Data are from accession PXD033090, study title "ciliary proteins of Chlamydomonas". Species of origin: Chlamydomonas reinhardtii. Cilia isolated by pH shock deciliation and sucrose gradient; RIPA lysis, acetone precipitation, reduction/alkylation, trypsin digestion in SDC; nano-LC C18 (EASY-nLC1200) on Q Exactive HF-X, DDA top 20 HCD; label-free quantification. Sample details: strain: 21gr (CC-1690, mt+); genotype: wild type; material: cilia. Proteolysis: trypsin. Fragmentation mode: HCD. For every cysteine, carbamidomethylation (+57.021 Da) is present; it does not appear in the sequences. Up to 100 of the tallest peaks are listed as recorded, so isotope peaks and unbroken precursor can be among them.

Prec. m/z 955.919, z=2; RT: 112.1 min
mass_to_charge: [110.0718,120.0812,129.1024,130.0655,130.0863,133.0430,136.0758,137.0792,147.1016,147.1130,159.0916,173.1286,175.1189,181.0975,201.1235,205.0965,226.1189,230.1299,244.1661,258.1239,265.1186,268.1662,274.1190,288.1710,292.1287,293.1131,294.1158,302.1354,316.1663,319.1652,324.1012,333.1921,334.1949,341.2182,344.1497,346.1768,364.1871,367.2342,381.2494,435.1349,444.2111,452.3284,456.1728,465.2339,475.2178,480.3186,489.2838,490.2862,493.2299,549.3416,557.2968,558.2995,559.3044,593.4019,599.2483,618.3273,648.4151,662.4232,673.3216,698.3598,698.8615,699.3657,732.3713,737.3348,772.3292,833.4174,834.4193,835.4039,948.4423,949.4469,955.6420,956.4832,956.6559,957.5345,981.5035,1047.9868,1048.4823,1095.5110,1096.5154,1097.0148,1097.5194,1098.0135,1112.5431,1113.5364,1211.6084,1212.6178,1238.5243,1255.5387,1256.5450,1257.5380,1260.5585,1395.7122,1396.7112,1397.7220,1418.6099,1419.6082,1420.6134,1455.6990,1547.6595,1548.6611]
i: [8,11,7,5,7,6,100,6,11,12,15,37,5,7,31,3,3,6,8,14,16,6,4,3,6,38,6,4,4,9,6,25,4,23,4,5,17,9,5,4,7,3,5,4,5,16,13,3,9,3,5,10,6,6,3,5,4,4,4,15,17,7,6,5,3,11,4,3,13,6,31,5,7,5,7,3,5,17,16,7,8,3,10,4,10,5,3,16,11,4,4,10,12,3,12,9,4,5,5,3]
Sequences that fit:
1. SLYEYCFDTNEGVWK	very high
PTMs: only the fixed ones; Formula: C87H119N19O28S; Intensity explained: 57%; Bonds covered: 12 of 14; Precursor neutral mass: 1909.823 Da; Stretches of unproven order: S1-L2, G12-V13
Peak annotations: 136.0758 [Y immonium], 293.1131 [int YE], 173.1286 [a2], 201.1235 [b2], 333.1921 [y2], 1095.5110 [y9], 364.1871 [b3], 1096.5154 [y9 isotope], 265.1186 [int YE-CO], 1255.5387 [y10], 159.0916 [W immonium], 948.4423 [y8], 489.2838 [y4], 1418.6099 [y11], 147.1130 [y1], 1256.5450 [y10 isotope], 120.0812 [F immonium], 833.4174 [y7], 1419.6082 [y11 isotope], 493.2299 [b4], 1097.5194 [y9 2nd isotope], 129.1024 [y1-H2O], 130.0863 [y1-NH3], 324.1012 [int YC], 949.4469 [y8 isotope], 137.0792 [Y immonium isotope], 294.1158 [int YE isotope], 732.3713 [y6], 133.0430 [C(cam) immonium], 475.2178 [b4-H2O], 618.3273 [y5], 346.1768 [b3-H2O], 1547.6595 [y12], 834.4193 [y7 isotope], 465.2339 [a4], 334.1949 [y2 isotope], 316.1663 [y2-NH3], 1420.6134 [y11 2nd isotope], 1257.5380 [y10 2nd isotope], 1548.6611 [y12 isotope], 1238.5243 [y10-NH3], 490.2862 [y4 isotope]
Apparently also in the isolation window: WALDDVVMSSEVTHPPK (2+, m/z 955.97): 244.1661 [y2], 258.1239 [b2], 341.2182 [y3], 981.5035 [y9], 1112.5431 [y10], 1211.6084 [y11]